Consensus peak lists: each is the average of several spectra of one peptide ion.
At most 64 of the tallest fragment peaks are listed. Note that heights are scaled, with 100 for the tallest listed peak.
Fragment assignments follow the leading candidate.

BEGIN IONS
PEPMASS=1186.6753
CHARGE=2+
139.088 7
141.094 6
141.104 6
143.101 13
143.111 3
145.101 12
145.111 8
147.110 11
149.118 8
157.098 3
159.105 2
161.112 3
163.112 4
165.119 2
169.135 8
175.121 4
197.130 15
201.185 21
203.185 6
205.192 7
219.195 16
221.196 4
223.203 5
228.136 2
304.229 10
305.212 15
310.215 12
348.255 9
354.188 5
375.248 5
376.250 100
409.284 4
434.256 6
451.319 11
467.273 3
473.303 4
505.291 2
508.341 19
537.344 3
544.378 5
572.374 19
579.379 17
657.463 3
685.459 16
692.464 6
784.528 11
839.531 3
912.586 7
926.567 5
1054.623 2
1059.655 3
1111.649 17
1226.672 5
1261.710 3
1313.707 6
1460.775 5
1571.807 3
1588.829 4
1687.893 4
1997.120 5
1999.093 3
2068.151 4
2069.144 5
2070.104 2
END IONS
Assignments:
451.32 y(1) +K[iTRAQ8plex]
508.34 y(2) +G
579.38 y(3) +A
692.46 y(4) +I
839.53 y(5) +F
926.57 y(6) +S
1054.62 y(8) +GA
1111.65 y(9) +G
1226.67 y(10) +N[Deamidated]
1313.71 y(11) +S
1460.78 y(12) +F
1588.83 y(13) +Q
1687.89 y(14) +V
1997.12 y(17) +PVI
376.25 b(1) +[iTRAQ8plex]-A
473.30 b(2) +P
572.37 b(3) +V
685.46 b(4) +I
784.53 b(5) +V
912.59 b(6) +Q
1059.66 b(7) +F
1261.71 b(9) +SN[Deamidated]
1571.81 y(13)-NH3
348.26 a(1)
544.38 a(3)
657.46 a(4)
169.14 internal PV-CO
197.13 internal PV
228.14 internal VQ
310.22 internal PVI
409.28 internal PVIV
537.34 internal PVIVQ
305.21 whole tag
Best hit: [iTRAQ8plex]-APVIVQFSN[Deamidated]GGASFIAGK[iTRAQ8plex]
Reliability: firm, 99%
Lower-ranked matches: none close
Modified residues: an iTRAQ 8-plex tag on the N-terminus, deamidation on N9 and an iTRAQ 8-plex tag on K18
Chemical formula: C95[13C]14H174N26[15N]2O30
Explained intensity: 64%
Bond coverage: 16 of 17

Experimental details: Sample: Escherichia coli. Fragmentation type: HCD.